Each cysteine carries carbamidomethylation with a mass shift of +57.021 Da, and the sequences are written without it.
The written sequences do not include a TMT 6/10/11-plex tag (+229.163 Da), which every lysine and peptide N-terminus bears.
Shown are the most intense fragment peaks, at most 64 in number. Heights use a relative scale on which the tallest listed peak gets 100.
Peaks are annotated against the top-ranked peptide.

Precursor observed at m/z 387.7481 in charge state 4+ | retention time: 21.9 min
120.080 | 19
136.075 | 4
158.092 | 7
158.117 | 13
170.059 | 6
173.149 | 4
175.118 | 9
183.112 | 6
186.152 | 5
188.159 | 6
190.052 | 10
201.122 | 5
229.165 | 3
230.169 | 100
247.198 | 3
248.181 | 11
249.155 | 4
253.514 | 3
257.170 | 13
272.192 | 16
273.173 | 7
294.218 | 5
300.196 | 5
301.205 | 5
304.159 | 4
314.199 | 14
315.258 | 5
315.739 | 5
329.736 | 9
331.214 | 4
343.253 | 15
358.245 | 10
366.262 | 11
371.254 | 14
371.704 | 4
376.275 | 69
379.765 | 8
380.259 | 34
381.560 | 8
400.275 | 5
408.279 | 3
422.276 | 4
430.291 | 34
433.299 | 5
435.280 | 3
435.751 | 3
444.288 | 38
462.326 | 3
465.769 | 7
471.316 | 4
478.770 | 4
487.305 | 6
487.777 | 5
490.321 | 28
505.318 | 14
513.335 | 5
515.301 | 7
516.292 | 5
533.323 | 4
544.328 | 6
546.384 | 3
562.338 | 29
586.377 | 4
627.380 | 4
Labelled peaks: 230.169 = tag ion | 376.275 = y_1 | 444.288 = b_4++ | 380.259 = b_3++ | 562.338 = y_3 | 505.318 = y_2 | 371.254 = b_3-H2O++ | 329.736 = b_2++ | 487.305 = y_2-H2O | 544.328 = y_3-H2O | 294.218 = b_1++ | 435.280 = b_4-H2O++
Top candidate: KATQVGEK, probability 0.99
Mods: only the fixed ones
Formula: C60[13C]12H125N14[15N]3O19
Intensity explained: 46%
Bond coverage: 7 of 7
Neutral mass: 1546.963 Da
Residues whose order the peaks leave open: none

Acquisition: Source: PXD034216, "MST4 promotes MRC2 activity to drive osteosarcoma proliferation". The origin of the sample is Homo sapiens. Experimental condition: strain: SaOS-2; material: osteosarcoma cells; tmt mix: MST4 overexpression and empty vector control, three replicates each. Protein cleavage by trypsin. Peptides were fragmented with HCD and the spectra were recorded on Orbitrap Fusion.